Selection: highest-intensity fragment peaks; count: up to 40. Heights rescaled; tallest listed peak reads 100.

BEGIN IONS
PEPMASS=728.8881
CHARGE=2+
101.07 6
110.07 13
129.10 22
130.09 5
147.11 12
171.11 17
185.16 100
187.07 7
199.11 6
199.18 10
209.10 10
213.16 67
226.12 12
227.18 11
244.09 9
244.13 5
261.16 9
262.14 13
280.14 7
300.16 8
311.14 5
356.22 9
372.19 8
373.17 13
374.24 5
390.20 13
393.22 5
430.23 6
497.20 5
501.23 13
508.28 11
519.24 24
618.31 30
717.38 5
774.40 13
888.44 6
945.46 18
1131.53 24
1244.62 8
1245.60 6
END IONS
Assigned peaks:
| m/z | ion |
|---|---|
| 147.11 | y_1 |
| 262.14 | y_2 |
| 390.20 | y_3 |
| 519.24 | y_4 |
| 618.31 | y_5 |
| 717.38 | y_6 |
| 774.40 | y_7 |
| 888.44 | y_8 |
| 945.46 | y_9 |
| 1131.53 | y_11 |
| 1244.62 | y_12 |
| 213.16 | b_2 |
| 129.10 | y_1-H2O |
| 130.09 | y_1-NH3 |
| 244.13 | y_2-H2O |
| 372.19 | y_3-H2O |
| 373.17 | y_3-NH3 |
| 501.23 | y_4-H2O |
| 185.16 | a_2 |
| 171.11 | int. IG |
| 187.07 | int. GE |
| 199.18 | int. II-CO |
| 227.18 | int. II |
| 244.09 | int. QD |
| 300.16 | int. IGE |
| 101.07 | Q immonium |
Best candidate: VIIGEGNGVVEQDK
ID confidence: near certain, 99%
Competing matches: nothing close
Modifications: none
Chemical formula: C62H105N17O23
Monoisotopic mass: 1455.7569 Da
Cleavages seen: 11 of 13
Residues the ladder does not order: V1-I2, G4-E5

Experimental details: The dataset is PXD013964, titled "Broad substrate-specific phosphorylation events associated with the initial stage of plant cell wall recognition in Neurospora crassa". Sample organism: Neurospora crassa. Sample conditions: strain: FGSC 2489; genotype: wild type; medium: Vogel's salts, pre-grown on 2% sucrose; treatment: cellobiose; dose: 0.5%; time: 2 minute. Digest: trypsin. The mass spectrometer used for acquisition was Q Exactive.